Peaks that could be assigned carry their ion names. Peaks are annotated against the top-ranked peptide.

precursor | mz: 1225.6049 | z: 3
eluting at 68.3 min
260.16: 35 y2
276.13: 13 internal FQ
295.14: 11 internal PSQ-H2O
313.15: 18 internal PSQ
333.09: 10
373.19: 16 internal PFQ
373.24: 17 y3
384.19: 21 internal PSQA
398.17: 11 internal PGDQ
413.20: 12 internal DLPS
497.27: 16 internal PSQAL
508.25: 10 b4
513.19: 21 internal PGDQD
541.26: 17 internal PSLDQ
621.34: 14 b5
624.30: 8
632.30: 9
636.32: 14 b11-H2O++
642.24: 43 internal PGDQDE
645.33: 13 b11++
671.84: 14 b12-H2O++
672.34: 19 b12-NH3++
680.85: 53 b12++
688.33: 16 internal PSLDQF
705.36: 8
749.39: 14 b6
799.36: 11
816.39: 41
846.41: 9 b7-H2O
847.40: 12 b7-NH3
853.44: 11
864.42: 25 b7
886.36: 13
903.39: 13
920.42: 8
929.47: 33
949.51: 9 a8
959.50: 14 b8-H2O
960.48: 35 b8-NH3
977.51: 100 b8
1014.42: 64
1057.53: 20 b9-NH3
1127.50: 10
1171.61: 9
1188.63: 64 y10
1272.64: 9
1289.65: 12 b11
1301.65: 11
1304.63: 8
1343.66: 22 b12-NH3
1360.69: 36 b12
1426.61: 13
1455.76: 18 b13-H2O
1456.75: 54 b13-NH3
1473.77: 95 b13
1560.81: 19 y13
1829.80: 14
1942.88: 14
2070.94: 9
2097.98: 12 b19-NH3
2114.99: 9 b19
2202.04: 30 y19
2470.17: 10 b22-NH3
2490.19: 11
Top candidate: QEIHIQDLPSQALPGDQDEPFQPSLDQFQIQL [90%]
Formula: C163H248N42O55
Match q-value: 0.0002
Protein match: Slr1127 protein (slr1127, P72654)
Organism: Synechocystis sp.
Neutral mass: 3673.793 Da

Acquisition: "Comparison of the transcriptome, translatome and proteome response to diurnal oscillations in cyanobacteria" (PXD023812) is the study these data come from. The sample was sourced from Synechocystis sp. PCC 6803 substr. GT-I. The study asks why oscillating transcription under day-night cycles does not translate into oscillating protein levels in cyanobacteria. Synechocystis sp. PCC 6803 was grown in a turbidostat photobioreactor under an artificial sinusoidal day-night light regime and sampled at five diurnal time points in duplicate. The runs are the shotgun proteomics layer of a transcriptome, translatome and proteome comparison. Recorded for this sample: strain: PCC 6803 substrain GT-I; material: cells; medium: BG-11; setting: turbidostat photobioreactor, artificial day-night light regime, 7% CO2. Proteins were cut into peptides with trypsin. Acquisition details: instrument Q Exactive HF, fragmentation HCD.